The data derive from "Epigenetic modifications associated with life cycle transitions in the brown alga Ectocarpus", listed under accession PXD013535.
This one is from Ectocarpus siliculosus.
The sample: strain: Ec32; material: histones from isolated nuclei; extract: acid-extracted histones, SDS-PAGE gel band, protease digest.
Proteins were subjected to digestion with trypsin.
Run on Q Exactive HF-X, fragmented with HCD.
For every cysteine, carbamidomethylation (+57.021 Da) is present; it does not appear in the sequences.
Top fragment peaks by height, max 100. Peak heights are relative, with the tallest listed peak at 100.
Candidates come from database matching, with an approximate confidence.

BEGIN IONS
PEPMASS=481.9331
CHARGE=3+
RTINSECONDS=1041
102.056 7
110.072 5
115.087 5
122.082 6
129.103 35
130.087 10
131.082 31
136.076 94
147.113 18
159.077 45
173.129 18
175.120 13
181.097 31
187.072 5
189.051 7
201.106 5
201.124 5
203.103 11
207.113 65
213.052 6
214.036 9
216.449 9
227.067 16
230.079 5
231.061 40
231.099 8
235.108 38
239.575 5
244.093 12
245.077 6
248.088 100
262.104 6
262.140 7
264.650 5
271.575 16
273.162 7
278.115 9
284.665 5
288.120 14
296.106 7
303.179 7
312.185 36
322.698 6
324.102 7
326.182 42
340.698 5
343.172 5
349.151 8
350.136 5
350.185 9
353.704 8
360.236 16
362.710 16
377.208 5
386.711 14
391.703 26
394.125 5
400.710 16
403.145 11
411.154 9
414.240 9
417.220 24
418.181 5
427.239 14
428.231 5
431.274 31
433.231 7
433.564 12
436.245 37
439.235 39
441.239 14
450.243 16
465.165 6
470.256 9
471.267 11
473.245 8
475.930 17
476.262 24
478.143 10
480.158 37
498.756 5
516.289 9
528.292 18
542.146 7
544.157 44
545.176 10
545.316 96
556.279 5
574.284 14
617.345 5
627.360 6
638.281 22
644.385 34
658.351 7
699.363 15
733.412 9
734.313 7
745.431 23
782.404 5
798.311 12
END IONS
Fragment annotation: 102.056: imm(E) | 129.103: y1-H2O | 130.087: y1-NH3 | 147.113: y1 | 159.077: a2 | 187.072: b2 | 264.650: y5-NH3 2+ | 273.162: y5 2+ | 284.665: b5 2+ | 322.698: y6 2+ | 343.172: b3 | 350.185: b6 2+ | 360.236: y3 | 391.703: b7-H2O 2+ | 400.710: b7 2+ | 431.274: y4 | 441.239: b8-H2O 2+ | 450.243: b8 2+ | 471.267: b4 | 475.930: parent-H2O 3+ | 476.262: parent-NH3 3+ | 498.756: b9-NH3 2+ | 528.292: y5-NH3 | 545.316: y5 | 627.360: y6-NH3 | 644.385: y6 | 699.363: b6 | 745.431: y7 | 782.404: b7-H2O
Call: GERKPMTVNAGRK 0.99
Modified residues: none
Molecular formula: C59H106N22O18S
Calculated mass: 1442.7776 Da
Precursor error: -0.1 ppm
Bond coverage: 10 of 12
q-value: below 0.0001
Protein: 60S ribosomal protein L28, putative (Esi_0168_0020, D8LGI5)
Residues: 139-151